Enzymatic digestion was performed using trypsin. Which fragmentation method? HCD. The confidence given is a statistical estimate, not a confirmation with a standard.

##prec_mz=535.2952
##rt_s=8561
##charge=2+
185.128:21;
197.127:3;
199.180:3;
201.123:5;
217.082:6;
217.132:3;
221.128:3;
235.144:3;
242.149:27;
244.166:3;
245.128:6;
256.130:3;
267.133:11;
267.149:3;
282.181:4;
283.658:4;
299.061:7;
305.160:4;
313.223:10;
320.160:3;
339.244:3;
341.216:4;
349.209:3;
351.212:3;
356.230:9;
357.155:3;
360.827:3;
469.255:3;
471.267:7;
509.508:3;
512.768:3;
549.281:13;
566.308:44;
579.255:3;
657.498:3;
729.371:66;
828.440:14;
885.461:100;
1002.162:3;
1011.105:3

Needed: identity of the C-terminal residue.
Arginine (R).

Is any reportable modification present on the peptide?
No, there is none to report.

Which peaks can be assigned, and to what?
469.255 y3 +FFR
566.308 y4 +P
283.658 y4^2+
729.371 y5 +Y
828.440 y6 +V
885.461 y7 +G
185.128 b2 +AL
242.149 b3 +G
341.216 b4 +V
305.160 y2-17
549.281 y4-17
313.223 a4
217.132 internal-PF-28
245.128 internal-PF
320.160 internal-GVY

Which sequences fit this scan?
ALGVYPFFR (99%)

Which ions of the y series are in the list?
y3, y4, y5, y6 and y7.

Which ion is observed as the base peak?
The peak at m/z 885.461 belongs to y7, i.e. the last 7 residues (GVYPFFR), charge 1+.

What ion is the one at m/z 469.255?
That's y3 at m/z 469.255, in other words the last 3 residues (FFR), charge 1+.

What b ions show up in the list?
b2, b3 and b4.